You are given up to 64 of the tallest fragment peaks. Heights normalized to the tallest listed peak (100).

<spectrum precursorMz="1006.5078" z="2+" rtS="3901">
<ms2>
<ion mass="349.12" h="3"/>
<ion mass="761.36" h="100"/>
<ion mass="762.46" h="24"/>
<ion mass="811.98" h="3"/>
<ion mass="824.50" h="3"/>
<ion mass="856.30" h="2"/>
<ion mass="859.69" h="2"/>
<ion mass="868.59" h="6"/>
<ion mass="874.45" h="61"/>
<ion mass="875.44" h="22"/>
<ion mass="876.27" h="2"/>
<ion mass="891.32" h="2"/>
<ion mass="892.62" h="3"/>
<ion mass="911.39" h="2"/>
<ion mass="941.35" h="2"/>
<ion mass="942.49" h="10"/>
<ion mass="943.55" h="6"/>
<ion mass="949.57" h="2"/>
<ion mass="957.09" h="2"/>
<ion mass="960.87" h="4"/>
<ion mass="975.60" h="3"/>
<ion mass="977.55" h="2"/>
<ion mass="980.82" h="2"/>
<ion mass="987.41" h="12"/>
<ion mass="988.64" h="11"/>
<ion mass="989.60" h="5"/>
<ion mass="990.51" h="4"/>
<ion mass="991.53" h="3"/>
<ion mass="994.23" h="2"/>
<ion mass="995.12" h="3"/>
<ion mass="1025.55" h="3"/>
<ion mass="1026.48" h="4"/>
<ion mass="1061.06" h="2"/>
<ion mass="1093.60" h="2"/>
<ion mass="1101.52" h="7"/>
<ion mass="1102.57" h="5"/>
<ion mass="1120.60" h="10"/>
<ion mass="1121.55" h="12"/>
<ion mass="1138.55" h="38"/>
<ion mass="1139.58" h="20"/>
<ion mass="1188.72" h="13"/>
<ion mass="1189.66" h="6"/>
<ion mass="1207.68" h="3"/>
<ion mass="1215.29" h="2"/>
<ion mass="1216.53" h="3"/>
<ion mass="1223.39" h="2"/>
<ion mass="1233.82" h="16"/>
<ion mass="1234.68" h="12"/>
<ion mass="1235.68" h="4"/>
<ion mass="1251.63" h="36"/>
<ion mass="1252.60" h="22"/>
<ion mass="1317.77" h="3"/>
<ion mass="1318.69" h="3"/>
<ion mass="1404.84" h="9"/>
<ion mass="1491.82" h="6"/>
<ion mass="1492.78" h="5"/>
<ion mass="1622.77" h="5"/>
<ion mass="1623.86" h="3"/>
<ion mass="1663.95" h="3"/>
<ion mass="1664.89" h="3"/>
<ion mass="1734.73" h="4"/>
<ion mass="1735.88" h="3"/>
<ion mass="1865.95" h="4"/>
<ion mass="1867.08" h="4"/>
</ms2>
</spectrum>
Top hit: YLIMSSESNILPSDIAMK
Conf.: 0.99
Next best: none close
Elemental formula: C88H146N20O29S2
Theoretical neutral mass: 2011.0006 Da
Bonds covered: 13 of 17
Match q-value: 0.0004
Measured neutral mass: 2011.001 Da
Order not fixed by the main ion series: Y1-L2, P12-I15
Ion assignments: [(761.36, "y(7)"), (874.45, "y(8)"), (1138.55, "b(10)"), (1251.63, "b(11)"), (762.46, "y(7) isotope"), (875.44, "y(8) isotope"), (1252.60, "b(11) isotope"), (1139.58, "b(10) isotope"), (1233.82, "b(11)-H2O"), (1188.72, "y(11)"), (1121.55, "b(10)-NH3"), (987.41, "y(9)"), (1120.60, "b(10)-H2O"), (1404.84, "y(13)"), (1101.52, "y(10)"), (868.59, "y(16)++"), (1491.82, "y(14)"), (1189.66, "y(11) isotope"), (1102.57, "y(10) isotope"), (1622.77, "y(15)"), (1492.78, "y(14) isotope"), (1865.95, "b(17)"), (1867.08, "b(17) isotope"), (1734.73, "b(16)"), (811.98, "y(15)++"), (824.50, "b(7)"), (1663.95, "b(15)"), (1317.77, "y(12)"), (1318.69, "y(12) isotope"), (1623.86, "y(15) isotope"), (349.12, "y(3)"), (1025.55, "b(9)"), (1664.89, "b(15) isotope"), (911.39, "b(8)")]

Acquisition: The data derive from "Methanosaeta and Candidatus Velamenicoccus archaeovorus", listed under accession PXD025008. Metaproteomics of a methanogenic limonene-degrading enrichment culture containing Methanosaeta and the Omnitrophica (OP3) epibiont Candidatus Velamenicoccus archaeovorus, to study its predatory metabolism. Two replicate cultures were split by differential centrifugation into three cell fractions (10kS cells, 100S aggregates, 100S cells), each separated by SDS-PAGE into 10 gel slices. Conditions of this sample: run type: fraction series; organism: Methanosaeta and Candidatus Velamenicoccus archaeovorus (enrichment culture); material: cells; medium: methanogenic medium with limonene as carbon source; fraction: gel slice 10. The protease here was trypsin. The mass spectrometer used was LTQ Orbitrap Velos, with CID as the fragmentation method. MS2 resolution: low (0.5 m/z tolerance).